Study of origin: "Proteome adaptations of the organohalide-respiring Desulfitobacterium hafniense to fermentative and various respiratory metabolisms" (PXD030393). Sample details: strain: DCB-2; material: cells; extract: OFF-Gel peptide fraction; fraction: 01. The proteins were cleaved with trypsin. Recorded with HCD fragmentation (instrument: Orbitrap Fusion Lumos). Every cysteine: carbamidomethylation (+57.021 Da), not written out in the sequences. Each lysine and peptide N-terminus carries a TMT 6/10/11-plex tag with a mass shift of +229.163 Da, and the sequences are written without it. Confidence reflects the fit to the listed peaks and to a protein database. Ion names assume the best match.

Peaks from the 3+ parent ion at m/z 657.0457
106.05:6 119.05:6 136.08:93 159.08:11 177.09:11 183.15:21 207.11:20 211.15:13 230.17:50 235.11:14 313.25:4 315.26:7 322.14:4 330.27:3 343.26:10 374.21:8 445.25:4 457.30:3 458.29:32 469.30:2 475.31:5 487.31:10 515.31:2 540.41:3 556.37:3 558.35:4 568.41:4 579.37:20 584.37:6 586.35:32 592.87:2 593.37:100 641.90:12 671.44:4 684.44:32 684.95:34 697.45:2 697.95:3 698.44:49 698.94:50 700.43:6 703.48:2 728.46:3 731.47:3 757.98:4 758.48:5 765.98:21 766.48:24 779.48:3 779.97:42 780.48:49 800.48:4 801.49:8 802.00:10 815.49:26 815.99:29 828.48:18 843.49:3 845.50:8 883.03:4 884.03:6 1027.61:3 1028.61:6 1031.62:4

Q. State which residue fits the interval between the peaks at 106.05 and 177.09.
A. Delta = 71.04; match: alanine (A) (residue mass 71.04).

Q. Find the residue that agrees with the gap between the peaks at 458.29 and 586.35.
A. For a gap of 128.06, the match is glutamine (Q), with residue mass 128.06.

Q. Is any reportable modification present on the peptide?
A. Nope.

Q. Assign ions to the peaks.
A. 106.05 y1 | 136.08 imm. Y | 159.08 y2-H2O | 177.09 y2 | 183.15 internal-PI-CO | 207.11 internal-YA-CO | 211.15 internal-PI | 230.17 tag ion | 235.11 internal-YA | 315.26 a1 | 322.14 y3-H2O | 343.26 b1 | 374.21 internal-PIY | 445.25 internal-PIYA | 458.29 b2 | 469.30 internal-EK-H2O | 487.31 internal-EK | 558.35 a3 | 568.41 internal-KPI | 584.37 b6-H2O²⁺ | 586.35 b3 | 593.37 b6²⁺ | 641.90 b7²⁺ | 697.45 internal-LEKP | 698.44 b8²⁺ | 698.94 b8²⁺ M+1 | 728.46 internal-QLEK | 731.47 internal-KPIY | 779.97 b9²⁺ | 780.48 b9²⁺ M+1 | 800.48 a5 | 815.49 b10²⁺ | 815.99 b10²⁺ M+1 | 828.48 b5

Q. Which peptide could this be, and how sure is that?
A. IDQLEKPIYAYAS [99%]